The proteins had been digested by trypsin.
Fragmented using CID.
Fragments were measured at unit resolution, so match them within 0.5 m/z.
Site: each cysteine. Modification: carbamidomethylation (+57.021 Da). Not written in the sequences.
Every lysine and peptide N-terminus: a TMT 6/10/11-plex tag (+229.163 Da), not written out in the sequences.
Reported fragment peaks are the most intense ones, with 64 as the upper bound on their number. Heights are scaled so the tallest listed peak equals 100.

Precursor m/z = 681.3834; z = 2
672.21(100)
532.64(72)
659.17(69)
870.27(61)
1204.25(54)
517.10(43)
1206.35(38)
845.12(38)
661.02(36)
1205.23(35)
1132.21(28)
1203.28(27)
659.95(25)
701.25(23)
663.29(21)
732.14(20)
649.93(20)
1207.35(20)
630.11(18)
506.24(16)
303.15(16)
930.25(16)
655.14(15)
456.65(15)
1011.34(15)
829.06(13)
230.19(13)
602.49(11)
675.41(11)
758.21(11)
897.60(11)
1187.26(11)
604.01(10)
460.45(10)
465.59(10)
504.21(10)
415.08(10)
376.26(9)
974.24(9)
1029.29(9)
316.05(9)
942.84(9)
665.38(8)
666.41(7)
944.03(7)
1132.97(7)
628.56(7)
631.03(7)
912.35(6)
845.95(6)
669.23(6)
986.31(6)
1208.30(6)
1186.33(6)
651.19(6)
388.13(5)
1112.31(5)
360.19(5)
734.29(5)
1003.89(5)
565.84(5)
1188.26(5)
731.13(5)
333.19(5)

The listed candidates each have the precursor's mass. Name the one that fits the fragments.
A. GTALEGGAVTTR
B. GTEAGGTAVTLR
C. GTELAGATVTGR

C: GTELAGATVTGR. Ion matches (b and y): 8 for A, 6 for B and 16 for C.

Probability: 0.99
Assigned peaks:
| m/z | ion |
|---|---|
| 604.01 | y6 |
| 661.02 | y7 |
| 732.14 | y8 |
| 845.12 | y9 |
| 974.24 | y10 |
| 388.13 | b2 |
| 517.10 | b3 |
| 630.11 | b4 |
| 701.25 | b5 |
| 758.21 | b6 |
| 930.25 | b8 |
| 1029.29 | b9 |
| 912.35 | b8-18 |
| 1011.34 | b9-18 |
| 1112.31 | b10-18 |
| 672.21 | precursor-18(2+) |
| 631.03 | b4 iso1 |
| 845.95 | y9 iso1 |